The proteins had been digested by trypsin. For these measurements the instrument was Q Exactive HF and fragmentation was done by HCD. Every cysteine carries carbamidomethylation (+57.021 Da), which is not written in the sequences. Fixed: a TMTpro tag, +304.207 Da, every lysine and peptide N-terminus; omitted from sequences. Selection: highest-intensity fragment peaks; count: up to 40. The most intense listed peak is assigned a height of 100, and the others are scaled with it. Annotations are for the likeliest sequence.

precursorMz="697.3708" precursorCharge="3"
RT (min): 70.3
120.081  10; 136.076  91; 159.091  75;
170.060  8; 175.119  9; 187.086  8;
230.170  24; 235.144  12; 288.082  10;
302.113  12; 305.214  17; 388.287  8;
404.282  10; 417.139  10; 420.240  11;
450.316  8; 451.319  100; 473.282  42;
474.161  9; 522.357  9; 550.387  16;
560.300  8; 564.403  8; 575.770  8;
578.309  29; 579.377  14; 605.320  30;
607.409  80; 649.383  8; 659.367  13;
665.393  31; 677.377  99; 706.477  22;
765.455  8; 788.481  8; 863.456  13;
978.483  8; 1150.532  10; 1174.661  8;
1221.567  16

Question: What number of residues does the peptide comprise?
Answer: Residue count: 14.

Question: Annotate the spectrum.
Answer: 451.319 (y1), 550.387 (y2), 607.409 (y3), 706.477 (y4), 420.240 (b1), 578.309 (b3), 677.377 (b4), 863.456 (b5), 978.483 (b6), 1150.532 (b8), 1221.567 (b9), 605.320 (y9-H2O(2+)), 560.300 (b3-H2O), 659.367 (b4-H2O), 649.383 (a4), 288.082 (DDG internal), 302.113 (WD internal), 417.139 (WDD internal), 474.161 (WDDG internal), 136.076 (Y immonium), 159.091 (W immonium), 305.214 (cleaved tag)

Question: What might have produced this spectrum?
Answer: DGTVWDDGAYVGVK
Reliability: 99%

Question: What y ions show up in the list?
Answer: y1, y2, y3 and y4.

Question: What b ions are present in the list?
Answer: b1, b3, b4, b5, b6, b8 and b9.

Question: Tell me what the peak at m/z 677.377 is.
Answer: m/z 677.377 corresponds to b4, i.e. the first 4 residues (DGTV), charge 1+.

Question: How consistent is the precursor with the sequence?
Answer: We calculate m/z 697.3732, so the error is -3.4 ppm.